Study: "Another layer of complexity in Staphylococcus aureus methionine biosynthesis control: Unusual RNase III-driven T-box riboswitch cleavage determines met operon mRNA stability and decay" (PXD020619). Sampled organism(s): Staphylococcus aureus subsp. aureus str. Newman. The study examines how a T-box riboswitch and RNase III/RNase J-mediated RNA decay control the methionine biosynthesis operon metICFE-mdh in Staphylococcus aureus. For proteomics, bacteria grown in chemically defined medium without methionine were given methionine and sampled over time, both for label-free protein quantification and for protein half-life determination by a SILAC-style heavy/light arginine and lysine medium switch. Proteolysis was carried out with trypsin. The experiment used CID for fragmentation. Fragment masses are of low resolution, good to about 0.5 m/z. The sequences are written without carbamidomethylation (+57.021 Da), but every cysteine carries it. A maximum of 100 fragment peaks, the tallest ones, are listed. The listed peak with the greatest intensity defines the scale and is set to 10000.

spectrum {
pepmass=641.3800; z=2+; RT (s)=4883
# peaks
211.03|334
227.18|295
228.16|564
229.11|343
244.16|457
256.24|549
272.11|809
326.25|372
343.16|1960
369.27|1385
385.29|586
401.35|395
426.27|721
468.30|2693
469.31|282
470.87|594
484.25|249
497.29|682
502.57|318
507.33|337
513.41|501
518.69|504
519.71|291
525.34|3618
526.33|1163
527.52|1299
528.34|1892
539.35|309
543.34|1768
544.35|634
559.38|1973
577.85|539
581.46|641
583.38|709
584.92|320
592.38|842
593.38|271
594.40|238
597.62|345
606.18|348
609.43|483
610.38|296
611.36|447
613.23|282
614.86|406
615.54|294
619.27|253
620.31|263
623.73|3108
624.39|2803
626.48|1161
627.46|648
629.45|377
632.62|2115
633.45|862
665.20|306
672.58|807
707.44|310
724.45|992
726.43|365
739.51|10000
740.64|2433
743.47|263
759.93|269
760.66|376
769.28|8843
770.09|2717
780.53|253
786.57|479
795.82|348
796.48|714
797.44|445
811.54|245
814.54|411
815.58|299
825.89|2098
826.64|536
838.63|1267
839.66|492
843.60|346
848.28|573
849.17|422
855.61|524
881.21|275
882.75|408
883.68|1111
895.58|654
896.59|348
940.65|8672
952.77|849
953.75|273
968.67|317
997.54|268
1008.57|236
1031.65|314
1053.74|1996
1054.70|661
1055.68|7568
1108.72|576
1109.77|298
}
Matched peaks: y2+ = 256.24, y3+ = 369.27, y4+ = 468.30, y5+ = 581.46, y7+ = 739.51, y8+ = 838.63, y9+ = 952.77, y10+ = 1053.74, y10++ = 527.52, b5+ = 543.34, b8+ = 814.54, b4-H2O+ = 426.27, b5-H2O+ = 525.34, b8-H2O+ = 796.48, b9-H2O+ = 895.58, b10-H2O+ = 1008.57, precursor-H2O++ = 632.62, y4+ iso1 = 469.31, b5+ iso1 = 544.35, y7+ iso1 = 740.64, y8+ iso1 = 839.66, y9+ iso1 = 953.75, y10+ iso1 = 1054.70
Proposed peptide: EVTNVTGIVLTK(+8) (99%)
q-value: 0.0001; Protein: Signal recognition particle receptor FtsY (ftsY, A0A0H3KG31); Position in protein: 329-340; Residues the ladder does not order: E1-V2, T6-G7, T11-K12